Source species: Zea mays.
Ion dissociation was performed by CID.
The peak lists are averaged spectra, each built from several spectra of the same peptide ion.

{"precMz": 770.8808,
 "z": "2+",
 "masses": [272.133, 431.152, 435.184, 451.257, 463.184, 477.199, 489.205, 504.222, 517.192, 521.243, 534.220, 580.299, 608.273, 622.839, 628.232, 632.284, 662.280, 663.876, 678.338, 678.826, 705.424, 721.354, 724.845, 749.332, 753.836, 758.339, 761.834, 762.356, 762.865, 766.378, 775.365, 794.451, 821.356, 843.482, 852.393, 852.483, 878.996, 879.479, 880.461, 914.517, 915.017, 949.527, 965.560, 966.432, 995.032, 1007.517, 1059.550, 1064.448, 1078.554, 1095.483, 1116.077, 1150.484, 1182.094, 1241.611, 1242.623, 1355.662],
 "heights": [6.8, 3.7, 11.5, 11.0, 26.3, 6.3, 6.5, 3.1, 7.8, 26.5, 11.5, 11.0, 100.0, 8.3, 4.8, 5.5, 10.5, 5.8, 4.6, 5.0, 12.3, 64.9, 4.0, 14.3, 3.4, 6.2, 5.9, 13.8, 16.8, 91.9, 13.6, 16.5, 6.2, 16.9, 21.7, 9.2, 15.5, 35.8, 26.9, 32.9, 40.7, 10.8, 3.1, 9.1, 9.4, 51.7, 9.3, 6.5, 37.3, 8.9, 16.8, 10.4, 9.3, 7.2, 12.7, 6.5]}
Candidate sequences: {"NANYAQIWEYLR": "99%"}
Mods: none; Chemical formula: C71H101N19O20; Calculated monoisotopic mass: 1539.7470 Da; Bonds covered: 8 of 11
Peak identities: a3 at 272.13 | y3 at 451.26 | b4 at 463.18 | int. NYAQ at 477.20 | b5-NH3 at 517.19 | b5 at 534.22 | y4 at 580.30 | b6 at 662.28 | y10^2 at 678.34 | b7-NH3 at 758.34 | p-NH3^2 at 762.36 | p-NH3^2 isotope at 762.87 | y5 at 766.38 | b7 at 775.37 | y6 at 879.48 | y7 at 1007.52 | y8 at 1078.55 | y9 at 1241.61 | y10 at 1355.66